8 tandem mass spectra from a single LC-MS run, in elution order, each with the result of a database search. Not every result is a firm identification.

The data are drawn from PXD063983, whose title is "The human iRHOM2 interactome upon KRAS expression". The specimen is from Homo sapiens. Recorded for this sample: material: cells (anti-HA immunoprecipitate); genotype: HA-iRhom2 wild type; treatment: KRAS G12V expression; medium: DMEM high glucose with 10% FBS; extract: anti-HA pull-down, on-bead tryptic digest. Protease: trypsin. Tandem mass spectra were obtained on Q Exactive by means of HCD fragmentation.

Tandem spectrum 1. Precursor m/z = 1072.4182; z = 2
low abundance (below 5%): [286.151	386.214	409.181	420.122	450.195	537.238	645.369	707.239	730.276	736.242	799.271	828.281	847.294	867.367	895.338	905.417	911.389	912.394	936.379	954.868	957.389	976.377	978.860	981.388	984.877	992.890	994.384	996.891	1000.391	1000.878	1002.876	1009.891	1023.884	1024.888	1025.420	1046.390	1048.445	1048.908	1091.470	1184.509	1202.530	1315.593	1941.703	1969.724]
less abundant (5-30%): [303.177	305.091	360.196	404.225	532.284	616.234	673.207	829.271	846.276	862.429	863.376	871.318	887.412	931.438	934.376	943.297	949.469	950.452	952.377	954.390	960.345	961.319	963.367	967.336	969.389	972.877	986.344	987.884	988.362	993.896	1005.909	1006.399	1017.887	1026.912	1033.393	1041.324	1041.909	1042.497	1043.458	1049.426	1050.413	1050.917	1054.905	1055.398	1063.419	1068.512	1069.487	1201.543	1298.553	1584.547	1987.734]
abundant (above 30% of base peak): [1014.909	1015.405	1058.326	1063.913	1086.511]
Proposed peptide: unknown

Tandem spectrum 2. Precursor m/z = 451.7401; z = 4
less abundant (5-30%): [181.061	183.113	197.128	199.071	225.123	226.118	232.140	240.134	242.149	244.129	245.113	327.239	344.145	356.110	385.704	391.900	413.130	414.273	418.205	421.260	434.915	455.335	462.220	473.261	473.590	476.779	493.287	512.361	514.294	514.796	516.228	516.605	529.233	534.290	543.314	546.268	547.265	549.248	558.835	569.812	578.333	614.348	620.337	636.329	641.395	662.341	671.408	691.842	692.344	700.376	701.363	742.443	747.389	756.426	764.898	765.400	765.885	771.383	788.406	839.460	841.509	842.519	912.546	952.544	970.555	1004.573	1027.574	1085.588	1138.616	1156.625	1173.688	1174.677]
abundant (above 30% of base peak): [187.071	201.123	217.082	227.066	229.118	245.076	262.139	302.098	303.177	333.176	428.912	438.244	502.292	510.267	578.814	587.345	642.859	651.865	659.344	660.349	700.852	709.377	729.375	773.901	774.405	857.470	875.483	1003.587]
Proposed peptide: SAVEDEGLKGK(+28.03)ISEADK (0.45); SAVEDEGLKGK(+28.03)LSEADK (0.45)
Peak assignments under the best match: 875.483 y8; 587.345 y11^2; 709.377 y13^2; 857.470 y8-H2O; 262.139 y2; 651.865 y12^2; 502.292 y9^2; 302.098 int DEG; 333.176 y3; 774.405 y14^2 isotope; 773.901 y14^2; 642.859 y12-H2O^2; 1003.587 y9; 438.244 y8^2; 549.248 y5; 765.400 y14-H2O^2 isotope; 764.898 y14-H2O^2; 662.341 y6; 700.376 y13-H2O^2; 455.335 int LKGK(+28.03); 344.145 int VED; 434.915 y12^3; 558.835 y10^2; 493.287 y9-H2O^2; 244.129 y2-H2O; 1173.688 y11; 578.333 y11-H2O^2; 327.239 int GK(+28.03)I; 473.261 y13^3; 245.113 y2-NH3; 414.273 int GK(+28.03)IS; 462.220 y4; 391.900 y11^3; 240.134 b3-H2O

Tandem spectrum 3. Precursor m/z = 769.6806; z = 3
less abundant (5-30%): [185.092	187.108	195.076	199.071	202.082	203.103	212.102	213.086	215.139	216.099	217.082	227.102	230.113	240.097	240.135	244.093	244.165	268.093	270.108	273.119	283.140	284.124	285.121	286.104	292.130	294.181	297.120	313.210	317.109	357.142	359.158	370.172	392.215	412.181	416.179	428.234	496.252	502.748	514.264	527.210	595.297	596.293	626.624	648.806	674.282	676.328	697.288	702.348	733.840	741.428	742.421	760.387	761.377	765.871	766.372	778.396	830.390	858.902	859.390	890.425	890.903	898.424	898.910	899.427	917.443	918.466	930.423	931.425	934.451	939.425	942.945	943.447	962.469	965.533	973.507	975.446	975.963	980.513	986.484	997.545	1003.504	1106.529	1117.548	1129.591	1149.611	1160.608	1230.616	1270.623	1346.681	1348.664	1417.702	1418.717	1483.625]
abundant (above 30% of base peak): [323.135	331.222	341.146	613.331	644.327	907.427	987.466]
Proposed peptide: ETQAPGEQDSM(+15.99)LPEGFQN(+0.98)RR (0.85); other (0.15)
Residues whose order the peaks leave open: E1-Q3, G6-Q8, S10-L12, G15-N18
Peak assignments: 907.427 y7; 341.146 b3-H2O; 331.222 y2; 644.327 y11-CH4SO^2; 987.466 y8-NH3; 939.425 y16^2; 527.210 int PGEQD; 284.124 int PGE; 676.328 y11^2; 412.181 b4-H2O; 213.086 b2-H2O; 761.377 y6-NH3; 986.484 y8-H2O; 858.902 y15-CH4SO^2; 890.903 y15^2; 359.158 b3; 778.396 y6; 890.425 y7-NH3; 502.748 y8^2; 313.210 y2-H2O; 733.840 y12^2; 674.282 int PEGFQN(+0.98); 930.423 y16-H2O^2; 203.103 a2

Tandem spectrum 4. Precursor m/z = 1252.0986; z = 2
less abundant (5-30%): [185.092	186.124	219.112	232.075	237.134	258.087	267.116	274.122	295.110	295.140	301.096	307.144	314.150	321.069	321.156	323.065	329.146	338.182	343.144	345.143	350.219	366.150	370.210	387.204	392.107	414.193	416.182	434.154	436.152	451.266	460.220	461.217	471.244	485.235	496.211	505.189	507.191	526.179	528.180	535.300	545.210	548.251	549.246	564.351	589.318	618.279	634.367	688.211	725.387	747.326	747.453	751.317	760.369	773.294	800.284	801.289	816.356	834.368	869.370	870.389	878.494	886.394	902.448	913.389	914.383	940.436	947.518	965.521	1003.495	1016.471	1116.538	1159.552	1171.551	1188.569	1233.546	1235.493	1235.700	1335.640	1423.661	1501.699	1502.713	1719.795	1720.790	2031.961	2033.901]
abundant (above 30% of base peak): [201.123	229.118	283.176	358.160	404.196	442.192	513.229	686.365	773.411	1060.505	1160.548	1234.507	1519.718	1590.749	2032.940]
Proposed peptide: DLELPSQEAPSFQGTESPK(+58.01)PC(+57.02)K (0.30); other (0.70)
Peak assignments: 229.118 b2; 201.123 a2; 358.160 b3; 404.196 y3; 442.192 int PSQE; 2032.940 y18; 513.229 int PSQEA; 1720.790 y15; 329.146 int QEA; 460.220 int PSFQ; 1423.661 y12; 1171.551 y10-H2O; 307.144 y2; 345.143 int SQE; 471.244 b4; 886.394 y7-NH3

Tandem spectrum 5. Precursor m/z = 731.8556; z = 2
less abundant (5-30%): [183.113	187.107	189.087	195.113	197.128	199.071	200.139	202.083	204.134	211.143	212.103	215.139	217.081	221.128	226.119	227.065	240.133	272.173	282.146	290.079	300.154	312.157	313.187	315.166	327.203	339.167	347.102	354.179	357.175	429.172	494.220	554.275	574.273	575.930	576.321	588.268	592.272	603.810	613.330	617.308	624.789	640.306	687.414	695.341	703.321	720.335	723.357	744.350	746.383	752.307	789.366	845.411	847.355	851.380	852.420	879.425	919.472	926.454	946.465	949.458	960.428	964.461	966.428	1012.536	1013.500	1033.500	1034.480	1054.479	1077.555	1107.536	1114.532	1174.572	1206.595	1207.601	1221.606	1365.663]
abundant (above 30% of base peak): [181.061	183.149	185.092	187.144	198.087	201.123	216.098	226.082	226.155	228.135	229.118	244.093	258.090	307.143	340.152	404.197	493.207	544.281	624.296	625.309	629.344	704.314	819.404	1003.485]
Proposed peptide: PSFQGTESPKPC(+57.02)K (0.85); other (0.15)
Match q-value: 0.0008
Residues whose order the peaks leave open: P1-S2, F3-Q4, E7-S8, P9-K10, C12-K13
Peak assignments: 404.197 y3; 1003.485 y9; 185.092 b2; 307.143 y2; 629.344 y5; 946.465 y8; 845.411 y7

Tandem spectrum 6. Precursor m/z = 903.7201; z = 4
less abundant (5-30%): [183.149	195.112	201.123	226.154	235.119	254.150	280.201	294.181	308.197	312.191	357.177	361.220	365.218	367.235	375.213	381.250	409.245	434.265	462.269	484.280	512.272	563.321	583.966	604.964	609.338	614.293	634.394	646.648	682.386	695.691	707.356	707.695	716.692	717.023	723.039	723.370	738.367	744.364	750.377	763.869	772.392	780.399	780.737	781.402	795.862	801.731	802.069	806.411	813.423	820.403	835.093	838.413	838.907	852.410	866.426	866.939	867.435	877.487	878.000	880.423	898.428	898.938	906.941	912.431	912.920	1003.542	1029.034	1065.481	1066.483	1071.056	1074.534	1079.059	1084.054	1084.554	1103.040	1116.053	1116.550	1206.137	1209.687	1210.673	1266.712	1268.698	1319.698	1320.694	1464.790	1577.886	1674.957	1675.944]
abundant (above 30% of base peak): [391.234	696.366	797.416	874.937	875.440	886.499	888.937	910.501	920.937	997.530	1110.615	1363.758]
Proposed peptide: AFRHPEEM(+15.99)DRPHAP(+15.99)HPPLTPGVLSLTSFTSVR (0.10); AFRHPEEM(+15.99)DRPHAPH(+15.99)PPLTPGVLSLTSFTSVR (0.10); AFRHPEEM(+15.99)DRPHAPHP(+15.99)PLTPGVLSLTSFTSVR (0.10); AFRHPEEM(+15.99)DRPHAPHPP(+15.99)LTPGVLSLTSFTSVR (0.05); other (0.65)
Peak assignments under the best match: 1363.758 y13; 920.937 b15^2; 997.530 y9; 797.416 y7; 1110.615 y10; 910.501 y8; 696.366 y6; 886.499 y17^2; 1084.554 b29^3; 254.150 int PGV; 409.245 int PPLT; 375.213 b3; 1266.712 y12; 1116.550 b19-H2O^2 isotope; 1464.790 y14; 294.181 int PLT-H2O; 717.023 b18^3 isotope; 802.069 b21^3 isotope; 682.386 y13^2; 609.338 b5; 614.293 b15^3; 1116.053 b19-H2O^2; 308.197 int PPL; 1209.687 y11; 1674.957 y16; 1066.483 b9-CH4SO isotope; 1065.481 b9-CH4SO; 795.862 b13^2; 512.272 b4; 367.235 int PGVL; 738.367 b6; 462.269 y4; 716.692 b18^3; 801.731 b21^3; 312.191 int PLT; 1577.886 y15; 201.123 int LS; 878.000 y17-NH3^2; 780.399 y7-NH3; 235.119 int HP; 1074.534 b18^2; 563.321 int PPLTPG; 484.280 a4; 877.487 y17-H2O^2; 361.220 y3; 195.112 int PP

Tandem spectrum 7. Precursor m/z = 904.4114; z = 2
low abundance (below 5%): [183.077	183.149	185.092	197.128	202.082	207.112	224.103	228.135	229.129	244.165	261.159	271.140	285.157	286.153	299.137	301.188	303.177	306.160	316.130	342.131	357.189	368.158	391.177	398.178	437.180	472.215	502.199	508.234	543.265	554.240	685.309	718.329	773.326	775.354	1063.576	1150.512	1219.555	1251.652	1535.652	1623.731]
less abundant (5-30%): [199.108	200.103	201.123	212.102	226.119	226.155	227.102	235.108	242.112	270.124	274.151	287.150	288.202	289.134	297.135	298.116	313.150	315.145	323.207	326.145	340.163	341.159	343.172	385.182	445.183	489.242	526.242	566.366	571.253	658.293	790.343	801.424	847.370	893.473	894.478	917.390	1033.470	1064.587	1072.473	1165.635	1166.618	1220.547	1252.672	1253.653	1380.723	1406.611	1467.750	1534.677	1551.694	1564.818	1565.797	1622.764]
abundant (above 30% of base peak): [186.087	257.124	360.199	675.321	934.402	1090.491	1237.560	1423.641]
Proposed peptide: (+57.02)-GAAQWFGVSGDWEGQR (0.75); other (0.25)
Peak assignments: 1090.491 y10; 675.321 y5; 1237.560 y11; 186.087 b2; 934.402 y8; 1423.641 y12; 360.199 y3; 257.124 b3; 385.182 b4; 847.370 y7; 200.103 int AQ; 1033.470 y9; 489.242 y4; 315.145 int QW; 658.293 y5-NH3; 343.172 y3-NH3; 1534.677 y13-NH3; 298.116 int WE-H2O; 1072.473 y10-H2O; 1551.694 y13; 287.150 int QW-CO; 790.343 y6; 1406.611 y12-NH3; 1219.555 y11-H2O; 718.329 b6; 316.130 int WE; 391.177 int WFG; 229.129 a3; 554.240 b5-NH3; 508.234 y9-H2O^2; 368.158 b4-NH3; 472.215 y4-NH3; 775.354 b7; 773.326 y6-NH3; 271.140 int AAQ; 357.189 a4; 303.177 y2; 286.153 y2-NH3

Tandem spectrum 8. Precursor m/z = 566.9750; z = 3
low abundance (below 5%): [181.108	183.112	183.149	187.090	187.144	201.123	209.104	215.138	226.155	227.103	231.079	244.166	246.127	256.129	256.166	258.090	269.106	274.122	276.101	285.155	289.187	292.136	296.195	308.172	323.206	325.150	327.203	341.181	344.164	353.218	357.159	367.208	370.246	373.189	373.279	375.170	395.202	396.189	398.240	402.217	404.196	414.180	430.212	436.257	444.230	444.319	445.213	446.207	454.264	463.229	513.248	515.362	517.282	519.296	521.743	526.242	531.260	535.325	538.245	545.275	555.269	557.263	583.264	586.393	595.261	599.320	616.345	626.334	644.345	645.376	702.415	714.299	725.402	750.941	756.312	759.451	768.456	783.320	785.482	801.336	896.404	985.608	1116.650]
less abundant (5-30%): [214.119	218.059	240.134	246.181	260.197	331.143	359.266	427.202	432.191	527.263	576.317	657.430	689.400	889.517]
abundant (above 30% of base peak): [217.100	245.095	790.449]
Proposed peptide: (+57.02)-MSVAHMSLQAAAALLK (0.30); M(+57.02)SVAHMSLQAAAALLK (0.10); other (0.60)
Peak assignments under the best match: 657.430 y7; 260.197 y2; 586.393 y6; 515.362 y5; 583.264 b5; 373.279 y3; 187.144 y3^2; 444.319 y4; 801.336 b7; 1116.650 y11; 985.608 y10; 521.743 b9^2; 357.159 b3-H2O; 785.482 y8; 258.090 b2-H2O; 292.136 b5^2; 446.207 b4; 276.101 b2; 783.320 b7-H2O; 896.404 b8-H2O; 557.263 b10^2; 768.456 y8-NH3; 714.299 b6; 375.170 b3; 555.269 a5